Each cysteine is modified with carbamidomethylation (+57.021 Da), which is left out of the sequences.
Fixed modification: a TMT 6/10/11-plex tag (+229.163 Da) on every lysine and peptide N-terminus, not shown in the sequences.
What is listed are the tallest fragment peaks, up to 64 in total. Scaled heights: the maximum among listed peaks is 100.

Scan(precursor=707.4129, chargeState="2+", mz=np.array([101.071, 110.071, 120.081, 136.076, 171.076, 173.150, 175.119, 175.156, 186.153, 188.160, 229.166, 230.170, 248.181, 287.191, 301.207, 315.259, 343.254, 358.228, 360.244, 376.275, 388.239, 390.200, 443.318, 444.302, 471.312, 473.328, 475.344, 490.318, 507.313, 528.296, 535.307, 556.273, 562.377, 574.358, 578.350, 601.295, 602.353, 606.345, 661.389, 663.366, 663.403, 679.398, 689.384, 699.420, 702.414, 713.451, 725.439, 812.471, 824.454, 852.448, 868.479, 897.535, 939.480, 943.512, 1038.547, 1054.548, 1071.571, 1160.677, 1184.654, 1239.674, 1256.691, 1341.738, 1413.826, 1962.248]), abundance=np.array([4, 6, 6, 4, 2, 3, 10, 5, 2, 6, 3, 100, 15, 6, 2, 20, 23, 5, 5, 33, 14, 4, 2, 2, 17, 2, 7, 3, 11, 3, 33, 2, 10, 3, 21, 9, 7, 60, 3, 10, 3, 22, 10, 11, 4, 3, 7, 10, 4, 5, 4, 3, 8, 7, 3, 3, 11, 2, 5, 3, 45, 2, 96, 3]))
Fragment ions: {"imm Q": 101.071, "imm Y": 136.076, "whole tag": 230.170, "a1": 315.259, "b1": 343.254, "y1": 376.275, "a2": 443.318, "b2": 471.312, "y2": 475.344, "y3": 562.377, "a3": 574.358, "b3": 602.353, "a4": 661.389, "b4": 689.384, "y4": 725.439, "y5": 812.471, "a5": 824.454, "b5": 852.448, "b6": 939.480, "y6": 943.512, "b7": 1038.547, "y7-NH3": 1054.548, "y7": 1071.571, "parent": 1413.826}
Peptide: IQMSYSVK
Confidence: high, 99%
Mods: only the fixed ones; Calculated mass: 1412.8103 Da; Precursor error: +0.7 ppm; Explained intensity: 52%; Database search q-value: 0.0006; Taxon: Homo sapiens; Neutral mass: 1412.811 Da

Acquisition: Species: Homo sapiens. Conditions of this sample: material: esophageal biopsy; multiplexed: Barrett's esophagus, paired adjacent normal and non-Barrett's control biopsies. Digestion protease: trypsin. MS used: Q Exactive HF-X. Note that fragments of known charge are reported as if singly charged.